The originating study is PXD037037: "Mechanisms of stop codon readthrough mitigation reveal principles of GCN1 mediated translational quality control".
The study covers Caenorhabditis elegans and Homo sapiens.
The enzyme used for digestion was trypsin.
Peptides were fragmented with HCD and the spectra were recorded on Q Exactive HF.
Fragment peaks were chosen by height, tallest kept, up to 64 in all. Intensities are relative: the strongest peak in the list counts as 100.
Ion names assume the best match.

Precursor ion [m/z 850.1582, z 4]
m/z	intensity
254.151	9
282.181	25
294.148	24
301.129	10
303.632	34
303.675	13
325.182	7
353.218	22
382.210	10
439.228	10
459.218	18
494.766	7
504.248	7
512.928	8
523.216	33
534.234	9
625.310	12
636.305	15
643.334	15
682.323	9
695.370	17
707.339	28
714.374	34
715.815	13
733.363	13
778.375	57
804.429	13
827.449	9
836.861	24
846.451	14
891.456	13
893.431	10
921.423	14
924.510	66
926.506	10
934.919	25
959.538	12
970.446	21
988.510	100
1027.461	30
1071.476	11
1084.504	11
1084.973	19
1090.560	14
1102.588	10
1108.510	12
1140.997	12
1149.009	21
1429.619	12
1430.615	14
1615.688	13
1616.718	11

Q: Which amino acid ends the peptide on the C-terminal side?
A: K, that is, lysine.

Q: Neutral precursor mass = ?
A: Take the m/z, subtract 1.00728, multiply what remains by 4, and you get 3396.604 Da.

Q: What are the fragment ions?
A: y2 (294.15) | y4 (523.22) | y5 (636.31) | y6 (707.34) | y7 (778.38) | y8 (891.46) | y9 (988.51) | y9++ (494.77) | b4 (534.23) | b11 (1429.62) | b12 (1615.69) | b13++ (836.86) | b15++ (934.92) | b16++ (970.45) | b17++ (1027.46) | b19++ (1149.01) | b28+++ (1084.50) | y4-CH4SO (459.22) | y7-CH4SO (714.37) | y9-CH4SO (924.51) | int(GPV) (254.15) | int(PIA) (282.18) | int(NW) (301.13) | int(PIAA) (353.22) | int(PVAN) (382.21) | int(PVANWG) (625.31) | b11 iso1 (1430.62)

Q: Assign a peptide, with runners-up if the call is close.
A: DFRDYLM[+15.9949]STHFWGPVANWGLPIAAINDM[+15.9949]K (confidence 99%)

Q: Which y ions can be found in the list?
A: y2, y4, y5, y6, y7, y8 and y9.